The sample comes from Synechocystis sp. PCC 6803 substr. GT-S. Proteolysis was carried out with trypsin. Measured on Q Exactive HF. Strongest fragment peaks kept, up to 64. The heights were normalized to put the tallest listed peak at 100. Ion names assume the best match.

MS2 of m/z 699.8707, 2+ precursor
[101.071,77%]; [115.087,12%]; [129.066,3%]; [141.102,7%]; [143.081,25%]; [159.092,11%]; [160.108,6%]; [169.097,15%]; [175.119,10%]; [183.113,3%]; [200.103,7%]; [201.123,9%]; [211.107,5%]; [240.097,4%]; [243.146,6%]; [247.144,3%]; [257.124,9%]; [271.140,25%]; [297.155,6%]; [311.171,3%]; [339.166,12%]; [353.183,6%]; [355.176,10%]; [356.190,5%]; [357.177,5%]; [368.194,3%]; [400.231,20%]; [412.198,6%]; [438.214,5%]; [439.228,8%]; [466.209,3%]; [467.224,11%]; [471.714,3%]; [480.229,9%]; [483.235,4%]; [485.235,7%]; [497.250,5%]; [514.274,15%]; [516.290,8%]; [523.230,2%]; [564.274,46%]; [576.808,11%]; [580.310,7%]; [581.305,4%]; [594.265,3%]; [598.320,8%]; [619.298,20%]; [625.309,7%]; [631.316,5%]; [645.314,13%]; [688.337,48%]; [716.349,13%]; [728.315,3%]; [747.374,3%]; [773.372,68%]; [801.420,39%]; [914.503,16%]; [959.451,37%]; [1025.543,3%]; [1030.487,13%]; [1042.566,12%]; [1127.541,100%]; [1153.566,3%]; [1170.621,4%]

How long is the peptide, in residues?
Length: 12 residues.

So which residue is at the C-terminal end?
R, that is, arginine.

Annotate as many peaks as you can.
y1 +R (175.119), y4 +NQV (516.290), y5 +D (631.316), y6 +G (688.337), y7 +L (801.420), y8 +L (914.503), y9 +Q (1042.566), y10 +Q (1170.621), b3 +EVQ (357.177), b4 +Q (485.235), b5 +L (598.320), y9-17 (1025.543), y10-18^2+ (576.808), b2-18 (211.107), b3-18 (339.166), b4-18 (467.224), b5-18 (580.310), a2 (201.123), internal VQQ (356.190), immonium Q (101.071)

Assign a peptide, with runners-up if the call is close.
  EVQQLLGDNQVR (0.99)

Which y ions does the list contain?
y1, y4, y5, y6, y7, y8, y9 and y10.

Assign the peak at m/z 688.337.
m/z 688.337, ion y6, the last 6 residues (GDNQVR), charge 1+.

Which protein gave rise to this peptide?
ATP synthase subunit beta (atpD, P26527), residues 54 to 65.

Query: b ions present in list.
b3, b4 and b5.